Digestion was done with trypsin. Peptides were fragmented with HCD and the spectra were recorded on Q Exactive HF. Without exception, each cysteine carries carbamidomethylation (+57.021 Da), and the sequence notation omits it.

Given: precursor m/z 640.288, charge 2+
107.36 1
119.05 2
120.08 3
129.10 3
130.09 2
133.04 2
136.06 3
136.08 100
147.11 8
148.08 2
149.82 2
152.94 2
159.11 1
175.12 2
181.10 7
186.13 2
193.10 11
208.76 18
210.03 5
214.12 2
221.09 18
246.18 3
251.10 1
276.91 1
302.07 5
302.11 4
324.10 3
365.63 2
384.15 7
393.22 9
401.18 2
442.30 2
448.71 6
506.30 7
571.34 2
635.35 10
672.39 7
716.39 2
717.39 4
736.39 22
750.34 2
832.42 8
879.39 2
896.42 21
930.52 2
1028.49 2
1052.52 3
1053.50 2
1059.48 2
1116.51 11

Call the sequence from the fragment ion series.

The precursor m/z of 640.288 at charge 2+ translates to a neutral mass of 1278.561 Da.

For the y series, read from the C-terminus and start from water plus a proton (19.018):
y1 147.11: +128.09 = K
y2 246.18: +99.07 = V
y3 393.22: +147.04 = M(+15.99)
y4 506.30: +113.08 = L/I
y5 635.35: +129.05 = E
y6 736.39: +101.04 = T
y7 896.42: +160.03 = C(+57.02)
y8 1059.48: +163.06 = Y
y9 1116.51: +57.03 = G
Final y -> MH+: 163.06 = Y

With a proton (1.007) as the starting point, the b ladder from the N-terminus reads:
b2 221.09: +220.08 = a gap (could be G + Y, in either order)
b3 384.15: +163.06 = Y

The peptide matched here is YGYCTEIM(ox)VK; its mass is calculated as 1278.562 Da. Caveat: nothing in these steps tells L from I.

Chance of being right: 0.99
Annotated peaks: 147.11 [y1], 246.18 [y2], 393.22 [y3], 506.30 [y4], 635.35 [y5], 736.39 [y6], 896.42 [y7], 448.71 [y7^2], 1059.48 [y8], 1116.51 [y9], 221.09 [b2], 384.15 [b3], 129.10 [y1-H2O], 130.09 [y1-NH3], 442.30 [y4-CH4SO], 672.39 [y6-CH4SO], 832.42 [y7-CH4SO], 879.39 [y7-NH3], 193.10 [a2], 324.10 [int(YC)], 133.04 [imm C(cam)], 136.08 [imm Y]